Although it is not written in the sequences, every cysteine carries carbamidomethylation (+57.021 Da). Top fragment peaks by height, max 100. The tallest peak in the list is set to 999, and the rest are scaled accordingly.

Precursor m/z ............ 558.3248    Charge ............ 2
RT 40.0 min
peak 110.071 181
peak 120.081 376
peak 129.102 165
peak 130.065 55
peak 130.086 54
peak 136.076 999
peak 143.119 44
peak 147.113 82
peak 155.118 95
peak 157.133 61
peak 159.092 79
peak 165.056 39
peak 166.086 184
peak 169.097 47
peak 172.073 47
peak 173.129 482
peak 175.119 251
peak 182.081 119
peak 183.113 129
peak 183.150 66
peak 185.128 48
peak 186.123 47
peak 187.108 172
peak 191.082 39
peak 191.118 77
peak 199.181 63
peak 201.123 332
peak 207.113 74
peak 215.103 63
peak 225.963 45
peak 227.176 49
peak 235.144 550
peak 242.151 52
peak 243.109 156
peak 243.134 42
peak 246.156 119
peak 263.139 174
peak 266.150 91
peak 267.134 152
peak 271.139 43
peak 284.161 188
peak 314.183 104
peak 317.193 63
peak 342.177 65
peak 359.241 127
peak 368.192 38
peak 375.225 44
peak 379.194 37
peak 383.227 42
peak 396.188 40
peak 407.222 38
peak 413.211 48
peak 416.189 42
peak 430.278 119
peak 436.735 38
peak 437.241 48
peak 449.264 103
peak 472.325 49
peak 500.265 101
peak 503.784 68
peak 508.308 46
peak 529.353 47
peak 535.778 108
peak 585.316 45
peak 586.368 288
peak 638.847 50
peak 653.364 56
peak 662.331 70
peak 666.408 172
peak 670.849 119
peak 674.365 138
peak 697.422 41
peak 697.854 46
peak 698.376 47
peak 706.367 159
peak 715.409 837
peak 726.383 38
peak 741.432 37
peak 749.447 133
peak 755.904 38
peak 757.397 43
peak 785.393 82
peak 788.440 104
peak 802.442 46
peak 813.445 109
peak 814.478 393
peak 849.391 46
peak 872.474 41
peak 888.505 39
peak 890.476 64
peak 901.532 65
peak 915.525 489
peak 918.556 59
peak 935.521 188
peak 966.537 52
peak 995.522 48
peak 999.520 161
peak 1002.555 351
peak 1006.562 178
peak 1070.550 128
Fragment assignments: 715.409 [y6] | 915.525 [y8] | 173.129 [a2] | 814.478 [y7] | 1002.555 [y9] | 201.123 [b2] | 586.368 [y5] | 175.119 [y1] | 284.161 [b3-H2O] | 183.113 [b2-H2O] | 359.241 [y3] | 246.156 [y2] | 449.264 [y8-H2O(2+)] | 472.325 [y4] | 698.376 [y6-NH3] | 383.227 [b4-H2O]
Hits:
* LSTVENLLAR (0.99)
PTMs: none
Molecular formula: C48H86N14O16
Error: +0.4 ppm
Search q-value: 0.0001
Precursor neutral mass: 1114.635 Da
Stretches of unproven order: none
Apparently also in the isolation window: VYAGNVAWM[Oxidation]HVLAAR [z=3] - 263.139 [b2] | 317.193 [y3] | 430.278 [y4] | 666.408 [y6] | 813.445 [y7] | 999.520 [y8] | 1070.550 [y9]

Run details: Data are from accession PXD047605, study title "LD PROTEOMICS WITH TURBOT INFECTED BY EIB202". Origin (species): Scophthalmus maximus. Experimental condition: material: liver lipid droplets; time: 48 hours post-injection; treatment: PBS injection (control). enzyme=trypsin. Note that the data were acquired on Q Exactive HF with HCD fragmentation.